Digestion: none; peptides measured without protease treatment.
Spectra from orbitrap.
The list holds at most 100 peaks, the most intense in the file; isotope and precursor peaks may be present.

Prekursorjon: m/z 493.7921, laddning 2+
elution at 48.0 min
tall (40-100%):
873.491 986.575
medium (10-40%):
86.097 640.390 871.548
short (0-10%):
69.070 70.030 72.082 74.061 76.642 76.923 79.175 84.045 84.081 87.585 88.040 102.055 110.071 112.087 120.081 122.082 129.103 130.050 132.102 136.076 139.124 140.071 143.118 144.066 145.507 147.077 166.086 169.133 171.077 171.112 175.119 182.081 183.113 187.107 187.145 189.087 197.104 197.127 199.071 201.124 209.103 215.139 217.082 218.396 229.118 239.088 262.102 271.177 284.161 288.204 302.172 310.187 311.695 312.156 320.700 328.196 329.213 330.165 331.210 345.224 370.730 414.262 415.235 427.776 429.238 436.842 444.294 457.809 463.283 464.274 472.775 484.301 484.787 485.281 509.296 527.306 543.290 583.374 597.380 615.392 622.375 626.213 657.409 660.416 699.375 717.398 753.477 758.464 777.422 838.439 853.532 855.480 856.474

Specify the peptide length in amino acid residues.
9 residues long.

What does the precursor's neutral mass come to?
The expression (m/z − 1.00728) × 2 evaluates to 985.570 Da.

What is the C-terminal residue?
L/I (leucine or isoleucine).

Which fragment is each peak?
mz,ion
132.102,y1
288.204,y2
345.224,y3
444.294,y4
329.213,y6(2+)
871.548,y8
217.082,b2
330.165,b3
543.290,b5
699.375,b7
855.480,b8
271.177,y2-NH3
328.196,y3-NH3
583.374,y5-NH3
640.390,y6-NH3
320.700,y6-NH3(2+)
753.477,y7-NH3
853.532,y8-H2O
199.071,b2-H2O
312.156,b3-H2O
88.040,a1
189.087,a2
302.172,a3
484.787,p-H2O(2+)
485.281,p-NH3(2+)
986.575,p
72.082,immonium V
74.061,immonium T
86.097,immonium L/I
112.087,immonium R-NH3

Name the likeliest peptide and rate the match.
DTIGRVGRL
Posterior probability: 99%

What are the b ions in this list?
b2, b3, b5, b7 and b8.